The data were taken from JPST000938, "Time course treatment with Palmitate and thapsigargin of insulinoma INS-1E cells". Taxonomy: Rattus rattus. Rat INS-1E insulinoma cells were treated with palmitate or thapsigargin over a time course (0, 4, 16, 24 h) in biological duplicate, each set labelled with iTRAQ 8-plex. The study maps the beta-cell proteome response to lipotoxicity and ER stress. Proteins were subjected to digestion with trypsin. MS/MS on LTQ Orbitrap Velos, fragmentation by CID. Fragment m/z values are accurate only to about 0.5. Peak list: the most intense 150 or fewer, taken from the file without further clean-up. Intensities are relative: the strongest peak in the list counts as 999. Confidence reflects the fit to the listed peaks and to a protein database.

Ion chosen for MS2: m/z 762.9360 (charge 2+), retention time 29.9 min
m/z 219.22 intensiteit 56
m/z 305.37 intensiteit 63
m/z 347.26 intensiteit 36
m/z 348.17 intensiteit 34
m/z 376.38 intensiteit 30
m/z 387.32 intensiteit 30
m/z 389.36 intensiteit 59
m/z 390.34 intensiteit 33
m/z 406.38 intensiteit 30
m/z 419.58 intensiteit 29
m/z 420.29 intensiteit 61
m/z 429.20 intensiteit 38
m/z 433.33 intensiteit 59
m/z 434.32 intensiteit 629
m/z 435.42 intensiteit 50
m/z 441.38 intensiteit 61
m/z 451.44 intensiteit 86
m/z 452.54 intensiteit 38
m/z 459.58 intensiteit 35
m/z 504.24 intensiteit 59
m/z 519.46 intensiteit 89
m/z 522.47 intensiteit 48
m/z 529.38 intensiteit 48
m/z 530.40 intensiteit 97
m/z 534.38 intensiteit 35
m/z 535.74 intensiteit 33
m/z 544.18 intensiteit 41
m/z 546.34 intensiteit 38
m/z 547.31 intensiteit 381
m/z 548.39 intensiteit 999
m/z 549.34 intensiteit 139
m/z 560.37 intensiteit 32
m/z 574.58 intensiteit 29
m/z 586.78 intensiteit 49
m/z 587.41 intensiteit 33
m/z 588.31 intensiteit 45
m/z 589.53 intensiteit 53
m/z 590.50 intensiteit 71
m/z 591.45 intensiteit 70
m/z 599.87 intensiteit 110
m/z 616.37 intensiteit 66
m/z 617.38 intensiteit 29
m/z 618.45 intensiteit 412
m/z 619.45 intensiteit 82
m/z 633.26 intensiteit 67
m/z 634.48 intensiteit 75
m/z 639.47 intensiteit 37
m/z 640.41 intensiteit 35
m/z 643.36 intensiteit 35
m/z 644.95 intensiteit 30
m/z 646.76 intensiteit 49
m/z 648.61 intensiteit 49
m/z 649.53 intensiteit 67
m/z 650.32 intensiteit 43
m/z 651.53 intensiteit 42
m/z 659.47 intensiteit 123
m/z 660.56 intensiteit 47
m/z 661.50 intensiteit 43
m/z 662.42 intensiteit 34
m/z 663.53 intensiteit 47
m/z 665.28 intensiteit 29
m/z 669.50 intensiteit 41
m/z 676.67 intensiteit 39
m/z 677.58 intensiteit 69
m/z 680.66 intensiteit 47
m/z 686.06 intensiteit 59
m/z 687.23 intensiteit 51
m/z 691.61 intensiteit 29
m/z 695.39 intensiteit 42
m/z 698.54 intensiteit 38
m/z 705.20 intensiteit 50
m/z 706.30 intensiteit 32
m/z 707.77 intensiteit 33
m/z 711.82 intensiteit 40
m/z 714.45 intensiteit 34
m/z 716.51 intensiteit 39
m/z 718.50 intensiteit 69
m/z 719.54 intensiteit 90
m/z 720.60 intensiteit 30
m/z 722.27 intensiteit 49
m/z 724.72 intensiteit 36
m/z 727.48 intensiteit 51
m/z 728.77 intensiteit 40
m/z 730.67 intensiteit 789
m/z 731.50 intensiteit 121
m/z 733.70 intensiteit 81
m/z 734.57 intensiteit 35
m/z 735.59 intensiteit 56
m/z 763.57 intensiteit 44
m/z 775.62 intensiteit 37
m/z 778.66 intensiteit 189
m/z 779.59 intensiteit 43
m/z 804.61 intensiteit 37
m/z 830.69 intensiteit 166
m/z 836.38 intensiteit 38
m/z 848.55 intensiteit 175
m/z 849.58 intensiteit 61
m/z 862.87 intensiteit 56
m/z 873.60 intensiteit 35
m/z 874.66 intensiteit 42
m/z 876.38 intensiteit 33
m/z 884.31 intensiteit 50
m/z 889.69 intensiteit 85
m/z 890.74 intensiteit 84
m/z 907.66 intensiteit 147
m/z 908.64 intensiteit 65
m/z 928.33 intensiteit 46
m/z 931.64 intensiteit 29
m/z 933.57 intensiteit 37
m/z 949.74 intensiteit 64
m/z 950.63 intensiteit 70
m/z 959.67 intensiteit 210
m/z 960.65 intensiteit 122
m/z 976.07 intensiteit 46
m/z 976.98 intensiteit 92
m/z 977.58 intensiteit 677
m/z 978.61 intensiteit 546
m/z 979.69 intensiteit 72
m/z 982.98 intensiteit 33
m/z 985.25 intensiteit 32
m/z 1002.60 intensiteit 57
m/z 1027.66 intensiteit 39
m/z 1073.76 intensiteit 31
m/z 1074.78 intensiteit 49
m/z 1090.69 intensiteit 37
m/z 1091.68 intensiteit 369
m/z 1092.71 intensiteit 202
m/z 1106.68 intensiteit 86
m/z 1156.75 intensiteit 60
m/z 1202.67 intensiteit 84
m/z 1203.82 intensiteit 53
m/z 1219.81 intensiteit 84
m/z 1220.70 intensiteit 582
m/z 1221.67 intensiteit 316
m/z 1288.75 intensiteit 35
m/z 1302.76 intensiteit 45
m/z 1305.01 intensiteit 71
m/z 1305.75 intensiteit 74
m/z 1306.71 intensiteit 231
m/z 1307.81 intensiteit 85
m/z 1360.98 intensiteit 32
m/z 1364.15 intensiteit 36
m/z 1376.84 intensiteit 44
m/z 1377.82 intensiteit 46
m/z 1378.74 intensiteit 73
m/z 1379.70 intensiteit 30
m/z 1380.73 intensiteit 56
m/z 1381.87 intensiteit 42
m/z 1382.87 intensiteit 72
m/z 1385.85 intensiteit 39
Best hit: (itraq8)-ELAETEPK(itraq8)
ID confidence: 99%
Not ruled out: n/a
PTMs: an iTRAQ 8-plex tag on the N-terminus and an iTRAQ 8-plex tag on K8; Monoisotopic mass: 1523.8656 Da; Measured neutral mass: 1523.857 Da; Residues whose order the peaks leave open: none
Ions assigned: 406.38 a1; 433.33 y1-H2O; 434.32 b1; 435.42 b1 M+1; 451.44 y1; 519.46 a2; 529.38 b2-H2O; 530.40 y2-H2O; 547.31 b2; 548.39 y2; 549.34 y2 M+1; 590.50 a3; 618.45 b3; 619.45 b3 M+1; 659.47 y3-H2O; 660.56 y3-H2O M+1; 778.66 y4; 779.59 y4 M+1; 848.55 b5; 849.58 b5 M+1; 907.66 y5; 908.64 y5 M+1; 959.67 b6-H2O; 960.65 b6-H2O M+1; 977.58 b6; 978.61 y6; 979.69 y6 M+1; 1091.68 y7; 1092.71 y7 M+1